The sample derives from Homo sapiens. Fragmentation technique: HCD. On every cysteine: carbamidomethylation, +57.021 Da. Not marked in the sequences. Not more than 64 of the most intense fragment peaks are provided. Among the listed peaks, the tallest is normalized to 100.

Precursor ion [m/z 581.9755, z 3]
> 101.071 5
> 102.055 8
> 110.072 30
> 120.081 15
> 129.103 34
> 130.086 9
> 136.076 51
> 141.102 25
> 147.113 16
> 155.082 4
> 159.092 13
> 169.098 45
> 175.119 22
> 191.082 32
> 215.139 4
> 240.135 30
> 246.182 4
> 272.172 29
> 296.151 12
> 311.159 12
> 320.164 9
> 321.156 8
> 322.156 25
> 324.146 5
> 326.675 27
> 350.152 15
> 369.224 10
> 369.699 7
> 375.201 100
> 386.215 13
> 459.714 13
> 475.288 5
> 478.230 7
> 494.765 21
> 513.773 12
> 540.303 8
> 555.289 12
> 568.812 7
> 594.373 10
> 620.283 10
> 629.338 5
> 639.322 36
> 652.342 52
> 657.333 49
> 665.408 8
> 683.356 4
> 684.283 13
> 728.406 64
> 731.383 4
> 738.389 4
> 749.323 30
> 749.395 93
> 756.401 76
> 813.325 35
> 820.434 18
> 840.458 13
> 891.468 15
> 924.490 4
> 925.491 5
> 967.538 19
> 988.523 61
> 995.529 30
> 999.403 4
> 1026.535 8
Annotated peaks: 175.119 (y(1)+ +R) | 272.172 (y(2)+ +P) | 555.289 (y(5)+ +GPE) | 652.342 (y(6)+ +P) | 326.675 (y(6)++) | 749.395 (y(7)+ +P) | 375.201 (y(7)++) | 820.434 (y(8)+ +A) | 891.468 (y(9)+ +A) | 988.523 (y(10)+ +P) | 494.765 (y(10)++) | 386.215 (b(4)+) | 657.333 (b(7)+ +PSS) | 756.401 (b(8)+ +V) | 924.490 (b(10)+ +PA) | 995.529 (b(11)+ +A) | 731.383 (y(7)-H2O+) | 639.322 (b(7)-H2O+) | 320.164 (b(7)-H2O++) | 738.389 (b(8)-H2O+) | 369.699 (b(8)-H2O++) | 629.338 (a(7)+) | 728.406 (a(8)+) | 967.538 (a(11)+) | 141.102 (int AP-CO) | 155.082 (int PG) | 169.098 (int AP) | 240.135 (int AAP) | 478.230 (int PPGPE) | 102.055 (immonium E) | 925.491 (b(10)+ M+1)
Top hit: RSAAPSSVPAAPPGPEPR (99%)
Calculated monoisotopic mass: 1742.9064 Da
Precursor error: -1.0 ppm
Explained intensity: 65%
Protein's organism: Homo sapiens
Precursor neutral mass: 1742.905 Da